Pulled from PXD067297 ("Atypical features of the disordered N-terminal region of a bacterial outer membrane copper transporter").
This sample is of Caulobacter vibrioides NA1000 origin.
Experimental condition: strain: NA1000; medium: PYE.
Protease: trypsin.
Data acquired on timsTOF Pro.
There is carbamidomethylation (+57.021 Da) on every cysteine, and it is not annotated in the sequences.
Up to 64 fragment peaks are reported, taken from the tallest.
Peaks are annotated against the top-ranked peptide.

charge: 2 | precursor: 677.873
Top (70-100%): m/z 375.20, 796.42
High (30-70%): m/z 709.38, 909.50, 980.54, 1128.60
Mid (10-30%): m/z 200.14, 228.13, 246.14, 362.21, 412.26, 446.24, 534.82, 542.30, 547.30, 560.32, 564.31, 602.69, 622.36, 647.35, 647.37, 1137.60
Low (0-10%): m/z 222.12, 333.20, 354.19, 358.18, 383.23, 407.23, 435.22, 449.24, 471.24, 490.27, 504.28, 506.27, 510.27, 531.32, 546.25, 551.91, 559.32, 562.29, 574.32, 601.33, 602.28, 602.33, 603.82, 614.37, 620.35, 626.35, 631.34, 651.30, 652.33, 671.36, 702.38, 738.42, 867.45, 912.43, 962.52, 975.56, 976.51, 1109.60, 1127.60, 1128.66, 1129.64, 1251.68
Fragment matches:
y7 796.42
b3 375.20
y9 980.54
y8 909.50
y6 709.38
y3 362.21
b5-NH3 542.30
b2 228.13
b4 446.24
y5 622.36
y10++ 564.31
a2 200.14
b3-NH3 358.18
SLFT internal 449.24
y10-H2O 1109.60
y10 1127.60
b9-NH3 976.51
y9-H2O 962.52
b5 559.32
Best match: NLFALSSLFTNK
Confidence: very high
Competing matches: none found
Modifications: none
Monoisotopic mass: 1353.7293 Da
Protein match: NAD(P) transhydrogenase subunit alpha part 1 (CCNA_03414, A0A0H3CC88)
Position in protein: 337-348
Organism: Caulobacter vibrioides
Order taken from the database: N1-L2, L8-F9, T10-K12